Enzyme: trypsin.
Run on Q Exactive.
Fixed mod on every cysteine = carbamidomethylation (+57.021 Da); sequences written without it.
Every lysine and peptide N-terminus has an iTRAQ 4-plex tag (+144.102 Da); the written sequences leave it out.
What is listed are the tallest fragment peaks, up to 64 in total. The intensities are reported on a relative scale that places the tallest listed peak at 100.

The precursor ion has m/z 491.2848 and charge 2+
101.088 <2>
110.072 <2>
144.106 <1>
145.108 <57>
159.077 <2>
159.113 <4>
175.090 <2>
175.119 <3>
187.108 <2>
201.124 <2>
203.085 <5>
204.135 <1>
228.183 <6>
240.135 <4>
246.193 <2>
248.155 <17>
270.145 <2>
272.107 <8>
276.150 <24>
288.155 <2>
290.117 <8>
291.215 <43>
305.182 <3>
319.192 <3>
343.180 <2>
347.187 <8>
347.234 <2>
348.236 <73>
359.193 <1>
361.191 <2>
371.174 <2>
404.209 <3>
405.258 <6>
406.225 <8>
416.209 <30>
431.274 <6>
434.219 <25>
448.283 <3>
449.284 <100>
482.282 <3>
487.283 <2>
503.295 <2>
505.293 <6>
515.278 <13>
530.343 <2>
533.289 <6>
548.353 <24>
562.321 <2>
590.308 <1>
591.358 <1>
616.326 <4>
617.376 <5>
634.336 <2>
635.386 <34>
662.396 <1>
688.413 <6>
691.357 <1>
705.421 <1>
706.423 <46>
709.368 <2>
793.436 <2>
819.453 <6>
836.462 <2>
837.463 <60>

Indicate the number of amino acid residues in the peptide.
7 amino acid residues.

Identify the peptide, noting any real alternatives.
  MASVTGK - 0.99

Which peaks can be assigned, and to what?
intact tag (145.11); internal-AS (159.08); internal-SV-28 (159.11); internal-SV (187.11); internal-VT (201.12); a1 (248.16); internal-SVT-18 (270.15); b1 (276.15); internal-SVT (288.16); y1 (291.22); a2 (319.19); b2 (347.19); y2 (348.24); internal-ASVT (359.19); a3 (406.23); b3-18 (416.21); y3-18 (431.27); b3 (434.22); y3 (449.28); precursor-18(2+) (482.28); a4 (505.29); b4-18 (515.28); y4-18 (530.34); b4 (533.29); y4 (548.35); b5-18 (616.33); y5-18 (617.38); b5 (634.34); y5 (635.39); y6-18 (688.41); b6 (691.36); y6 (706.42)

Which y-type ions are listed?
y1, y2, y3, y4, y5 and y6.

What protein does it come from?
Glycerol-3-phosphate dehydrogenase, mitochondrial (Gpd2, Q64521), residues 511 to 517.

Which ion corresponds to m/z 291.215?
The ion y1 accounts for m/z 291.215: the last residue (K), charge 1+.

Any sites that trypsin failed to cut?
Count: 0.